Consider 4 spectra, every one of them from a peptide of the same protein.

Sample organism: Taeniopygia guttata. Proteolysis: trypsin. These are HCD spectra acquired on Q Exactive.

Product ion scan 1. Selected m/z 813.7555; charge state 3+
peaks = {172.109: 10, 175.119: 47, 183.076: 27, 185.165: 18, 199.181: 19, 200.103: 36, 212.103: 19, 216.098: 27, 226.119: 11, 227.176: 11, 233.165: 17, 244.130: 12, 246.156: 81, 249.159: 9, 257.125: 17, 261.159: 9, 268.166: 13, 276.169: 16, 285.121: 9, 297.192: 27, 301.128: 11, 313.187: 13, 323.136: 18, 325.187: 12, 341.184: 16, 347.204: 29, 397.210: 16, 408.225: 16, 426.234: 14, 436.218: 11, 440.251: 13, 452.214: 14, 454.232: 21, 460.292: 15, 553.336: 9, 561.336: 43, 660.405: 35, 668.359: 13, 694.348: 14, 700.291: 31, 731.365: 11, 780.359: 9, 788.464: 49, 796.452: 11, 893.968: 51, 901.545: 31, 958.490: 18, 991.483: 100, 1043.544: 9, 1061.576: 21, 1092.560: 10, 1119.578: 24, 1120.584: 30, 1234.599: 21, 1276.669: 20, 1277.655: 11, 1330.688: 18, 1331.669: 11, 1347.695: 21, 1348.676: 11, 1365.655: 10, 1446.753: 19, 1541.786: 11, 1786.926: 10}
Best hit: AQGPGLEPSGVVLDKPAEFSVDAR, 0.99
Peak assignments:
  172.11 a2
  175.12 y1
  183.08 b2-NH3
  200.10 b2
  212.10 internal GPG
  244.13 internal DK
  246.16 y2
  257.13 b3
  268.17 internal PGL
  297.19 internal KPA
  325.19 internal GPGL
  341.18 internal DKP
  397.21 internal PGLE
  426.23 internal KPAE
  440.25 internal PSGVV
  553.34 internal PSGVVL
  694.35 y6
  893.97 y17²⁺
  958.49 y18²⁺
  991.48 y9
  1043.54 y20²⁺
  1092.56 b12
  1119.58 y10
  1120.58 y22²⁺
  1234.60 y11
  1347.70 y12
  1446.75 y13
  1786.93 y17

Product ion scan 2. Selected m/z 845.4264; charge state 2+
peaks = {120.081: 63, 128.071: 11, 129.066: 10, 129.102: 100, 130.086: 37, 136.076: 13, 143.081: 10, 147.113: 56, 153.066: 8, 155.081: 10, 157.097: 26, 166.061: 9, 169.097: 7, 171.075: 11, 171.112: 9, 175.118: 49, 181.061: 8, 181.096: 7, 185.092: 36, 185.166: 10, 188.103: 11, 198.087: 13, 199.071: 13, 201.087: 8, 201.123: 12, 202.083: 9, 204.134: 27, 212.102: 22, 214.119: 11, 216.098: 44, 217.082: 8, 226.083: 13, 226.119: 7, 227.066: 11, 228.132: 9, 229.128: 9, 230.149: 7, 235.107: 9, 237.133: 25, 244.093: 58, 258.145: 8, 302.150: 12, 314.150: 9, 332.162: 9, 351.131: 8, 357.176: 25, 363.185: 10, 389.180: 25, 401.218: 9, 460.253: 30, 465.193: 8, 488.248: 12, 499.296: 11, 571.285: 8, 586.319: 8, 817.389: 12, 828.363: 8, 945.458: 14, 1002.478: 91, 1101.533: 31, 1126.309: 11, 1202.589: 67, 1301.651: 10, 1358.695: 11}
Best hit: SPFGVTVGQAC[+57.0215]SPGAVR, 0.99
Peak assignments:
  120.08 imm F
  157.10 a2
  175.12 y1
  185.09 b2
  226.12 internal PGA
  228.13 internal GAV
  258.15 internal GVT
  302.15 internal PFG
  314.15 b3-H2O
  332.16 b3
  389.18 b4
  401.22 internal PFGV
  460.25 a5
  488.25 b5
  499.30 y5
  571.29 b6-H2O
  586.32 y6
  817.39 y8
  945.46 y9
  1002.48 y10
  1101.53 y11
  1202.59 y12
  1301.65 y13
  1358.70 y14

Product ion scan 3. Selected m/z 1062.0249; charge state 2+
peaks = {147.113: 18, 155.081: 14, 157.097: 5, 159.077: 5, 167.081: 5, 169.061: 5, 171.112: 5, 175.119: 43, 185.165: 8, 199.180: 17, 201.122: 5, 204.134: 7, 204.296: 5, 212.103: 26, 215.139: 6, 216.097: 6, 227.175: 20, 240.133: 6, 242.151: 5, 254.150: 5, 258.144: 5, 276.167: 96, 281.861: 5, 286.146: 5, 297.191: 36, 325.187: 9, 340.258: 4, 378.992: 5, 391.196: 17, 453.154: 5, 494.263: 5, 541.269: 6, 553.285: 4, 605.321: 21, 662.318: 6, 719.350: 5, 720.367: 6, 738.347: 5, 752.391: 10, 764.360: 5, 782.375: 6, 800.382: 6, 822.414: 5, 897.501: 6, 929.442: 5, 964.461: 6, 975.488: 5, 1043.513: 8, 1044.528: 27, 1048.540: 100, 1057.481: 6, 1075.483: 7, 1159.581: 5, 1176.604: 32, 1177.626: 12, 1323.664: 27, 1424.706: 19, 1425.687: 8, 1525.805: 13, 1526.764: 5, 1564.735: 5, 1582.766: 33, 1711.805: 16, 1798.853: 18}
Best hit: GPGLSEGTTFQPAQFTIDTR, 0.99
Peak assignments:
  155.08 b2
  159.08 internal GT
  171.11 internal GL
  175.12 y1
  201.12 internal LS
  212.10 b3
  215.14 internal TI
  240.13 internal GLS-H2O
  258.14 internal GLS
  276.17 y2
  297.19 a4
  325.19 b4
  391.20 y3
  541.27 b6
  605.32 y5
  752.39 y6
  782.38 b9-H2O
  800.38 b9
  929.44 b10-H2O
  1048.54 y9
  1057.48 b11-H2O
  1159.58 y10-NH3
  1176.60 y10
  1323.66 y11
  1424.71 y12
  1582.77 y14
  1711.81 y15
  1798.85 y16

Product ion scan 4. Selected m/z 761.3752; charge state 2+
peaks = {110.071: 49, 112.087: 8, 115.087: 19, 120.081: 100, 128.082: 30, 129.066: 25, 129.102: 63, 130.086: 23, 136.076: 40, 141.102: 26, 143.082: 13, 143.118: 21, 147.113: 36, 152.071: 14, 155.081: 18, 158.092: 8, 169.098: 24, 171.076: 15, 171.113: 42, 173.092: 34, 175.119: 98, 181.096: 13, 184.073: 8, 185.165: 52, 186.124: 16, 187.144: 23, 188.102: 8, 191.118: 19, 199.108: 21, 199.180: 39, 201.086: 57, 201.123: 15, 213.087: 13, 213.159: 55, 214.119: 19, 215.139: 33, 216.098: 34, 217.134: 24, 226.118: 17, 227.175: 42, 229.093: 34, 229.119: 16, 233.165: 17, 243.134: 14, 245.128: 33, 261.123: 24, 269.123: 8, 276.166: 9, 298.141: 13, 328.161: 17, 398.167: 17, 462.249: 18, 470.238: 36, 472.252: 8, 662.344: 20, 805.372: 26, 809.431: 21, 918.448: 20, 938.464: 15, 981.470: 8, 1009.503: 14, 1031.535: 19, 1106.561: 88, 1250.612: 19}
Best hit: AEAGSPAEFSIWTR, 0.90
Peak assignments:
  112.09 imm R-NH3
  120.08 imm F
  158.09 y1-NH3
  173.09 a2
  175.12 y1
  201.09 b2
  216.10 internal AGS
  276.17 y2
  298.14 internal PAE
  398.17 b5-H2O
  462.25 y3
  809.43 y6
  938.46 y7
  1009.50 y8
  1106.56 y9
  1250.61 y11

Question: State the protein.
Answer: Filamin-A-like (FLNA, A0A674G9F2).